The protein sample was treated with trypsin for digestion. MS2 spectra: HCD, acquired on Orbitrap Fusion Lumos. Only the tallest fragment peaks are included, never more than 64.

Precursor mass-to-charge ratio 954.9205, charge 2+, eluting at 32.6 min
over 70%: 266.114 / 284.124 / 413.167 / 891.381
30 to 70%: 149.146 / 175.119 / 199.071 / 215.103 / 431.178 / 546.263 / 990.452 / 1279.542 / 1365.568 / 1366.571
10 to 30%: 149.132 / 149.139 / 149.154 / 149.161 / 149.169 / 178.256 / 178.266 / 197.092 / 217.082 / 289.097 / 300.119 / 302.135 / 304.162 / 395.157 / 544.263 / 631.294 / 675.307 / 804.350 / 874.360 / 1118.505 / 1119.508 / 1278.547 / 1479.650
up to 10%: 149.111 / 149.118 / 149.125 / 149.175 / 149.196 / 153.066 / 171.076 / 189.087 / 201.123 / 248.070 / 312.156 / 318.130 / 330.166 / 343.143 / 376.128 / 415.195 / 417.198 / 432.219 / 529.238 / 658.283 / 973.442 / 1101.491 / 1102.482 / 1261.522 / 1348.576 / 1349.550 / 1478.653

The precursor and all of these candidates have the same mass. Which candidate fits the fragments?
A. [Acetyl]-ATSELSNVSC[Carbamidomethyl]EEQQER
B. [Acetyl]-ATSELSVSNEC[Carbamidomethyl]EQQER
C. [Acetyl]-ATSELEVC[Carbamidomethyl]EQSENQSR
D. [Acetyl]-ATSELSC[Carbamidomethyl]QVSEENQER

Best fit: D
Matches (b and y ions) = 13 for A, 13 for B, 8 for C and 17 for D.

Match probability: 0.99
Matched peaks:
* 171.08 = int TS-H2O
* 175.12 = y1
* 189.09 = int TS
* 197.09 = b2-H2O
* 199.07 = int SE-H2O
* 201.12 = int LS
* 215.10 = b2
* 217.08 = int SE
* 248.07 = int SC[Carbamidomethyl]
* 284.12 = b3-H2O
* 289.10 = int C[Carbamidomethyl]Q
* 300.12 = int TSE-H2O
* 302.14 = b3
* 304.16 = y2
* 312.16 = int SEL-H2O
* 318.13 = int TSE
* 330.17 = int SEL
* 376.13 = int SC[Carbamidomethyl]Q
* 413.17 = b4-H2O
* 415.20 = y3-NH3
* 417.20 = int SELS
* 431.18 = b4
* 432.22 = y3
* 529.24 = y4-NH3
* 544.26 = b5
* 546.26 = y4
* 631.29 = b6
* 658.28 = y5-NH3
* 675.31 = y5
* 804.35 = y6
* 874.36 = y7-NH3
* 891.38 = y7
* 990.45 = y8
* 1101.49 = y9-NH3
* 1118.51 = y9
* 1119.51 = y9 iso1
* 1261.52 = y10-NH3
* 1278.55 = y10
* 1365.57 = y11
* 1366.57 = y11 iso1
* 1478.65 = y12